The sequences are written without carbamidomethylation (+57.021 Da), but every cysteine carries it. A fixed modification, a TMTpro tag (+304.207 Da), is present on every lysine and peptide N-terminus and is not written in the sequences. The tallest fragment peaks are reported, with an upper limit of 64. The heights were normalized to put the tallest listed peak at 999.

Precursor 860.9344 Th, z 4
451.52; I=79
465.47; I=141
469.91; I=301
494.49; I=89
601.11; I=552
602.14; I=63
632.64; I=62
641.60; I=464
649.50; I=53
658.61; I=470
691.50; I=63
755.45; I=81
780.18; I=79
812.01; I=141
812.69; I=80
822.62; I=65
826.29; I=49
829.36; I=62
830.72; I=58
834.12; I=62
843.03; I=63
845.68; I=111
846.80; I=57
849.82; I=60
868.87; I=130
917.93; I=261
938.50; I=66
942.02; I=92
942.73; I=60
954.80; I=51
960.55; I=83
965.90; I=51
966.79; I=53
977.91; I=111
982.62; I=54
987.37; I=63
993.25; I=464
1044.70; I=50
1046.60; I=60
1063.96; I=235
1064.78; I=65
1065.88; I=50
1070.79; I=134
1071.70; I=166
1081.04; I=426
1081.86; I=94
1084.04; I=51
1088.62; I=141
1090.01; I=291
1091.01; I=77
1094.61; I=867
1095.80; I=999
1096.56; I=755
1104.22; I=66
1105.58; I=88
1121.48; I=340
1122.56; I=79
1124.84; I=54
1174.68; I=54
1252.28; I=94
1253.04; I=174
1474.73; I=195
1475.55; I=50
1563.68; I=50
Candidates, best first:
1. CPEGTKPMLIFAGDDFDVTEDYRR [almost certain, 99%]
Monoisotopic mass: 3439.7038 Da; Mass error: +1.4 ppm; Share of listed intensity explained: 40%; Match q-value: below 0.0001; Measured neutral mass: 3439.708 Da; Order not shown by the fragments: G4-K6, P7-M8, G13-D14, F16-D17, V18-D21, Y22-R24
Peak assignments:
y9^2 or y15-18^3	601.11
y10^2	658.61
b6^2	641.60
y23^3	993.25
b15^2	1121.48
y7^2	469.91
b14^2	1063.96
y18-18^2	1071.70
b9^2	812.01
b1	465.47
b10^2	868.87
b12^2	977.91
b17^2	1252.28
b11^2	942.02
y3	494.49
y22^3	960.55
b8^2	755.45
y13^2	780.18
y7	938.50
b3	691.50
y16^2	966.79

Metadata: The biological source of the sample is Homo sapiens. Recorded for this sample: strain: Ramos; material: cells. The protein sample was treated with trypsin for digestion. Ions fragmented via CID. Low-resolution MS/MS; allow 0.5 m/z on fragment masses.